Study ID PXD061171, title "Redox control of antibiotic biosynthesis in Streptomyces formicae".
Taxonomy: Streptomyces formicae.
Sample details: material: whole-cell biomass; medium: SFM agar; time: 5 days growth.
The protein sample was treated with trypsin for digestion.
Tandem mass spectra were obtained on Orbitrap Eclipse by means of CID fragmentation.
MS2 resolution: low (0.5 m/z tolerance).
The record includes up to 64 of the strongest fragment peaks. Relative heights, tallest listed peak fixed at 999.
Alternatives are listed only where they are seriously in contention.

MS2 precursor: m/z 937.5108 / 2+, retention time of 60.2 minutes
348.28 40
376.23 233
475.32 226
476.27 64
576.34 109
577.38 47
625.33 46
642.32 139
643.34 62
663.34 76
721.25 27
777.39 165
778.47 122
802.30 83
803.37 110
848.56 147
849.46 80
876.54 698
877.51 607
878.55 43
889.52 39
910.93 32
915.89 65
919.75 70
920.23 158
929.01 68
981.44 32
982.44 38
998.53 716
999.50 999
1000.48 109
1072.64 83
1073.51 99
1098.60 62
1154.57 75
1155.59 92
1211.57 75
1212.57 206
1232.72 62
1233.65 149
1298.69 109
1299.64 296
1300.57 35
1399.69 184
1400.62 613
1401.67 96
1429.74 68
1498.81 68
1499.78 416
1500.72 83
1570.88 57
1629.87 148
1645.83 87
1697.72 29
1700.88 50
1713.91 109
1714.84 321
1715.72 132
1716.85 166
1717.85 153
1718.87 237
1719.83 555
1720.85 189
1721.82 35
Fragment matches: 348.28 a1, 376.23 b1, 475.32 b2, 476.27 b2 iso1, 576.34 b3, 577.38 b3 iso1, 625.33 y6-NH3, 642.32 y6, 643.34 y6 iso1, 663.34 b4, 777.39 b6, 802.30 y7, 848.56 a7, 876.54 b7, 981.44 y9-NH3, 998.53 y9, 1072.64 b9, 1154.57 y11, 1211.57 y12, 1232.72 b10, 1298.69 y13, 1399.69 y14, 1498.81 y15, 1499.78 b13, 1500.72 b13 iso1
Proposed sequence: (+304.21)-AVTSGGVPVC(+57.02)PVAEAR
Estimated probability: 99%
Alternative assignments: n/a
Modifications: a TMTpro tag on the N-terminus and carbamidomethylation on C10 | Monoisotopic mass: 1873.0052 Da | Residues the ladder does not order: P8-V9, P11-A13, E14-R16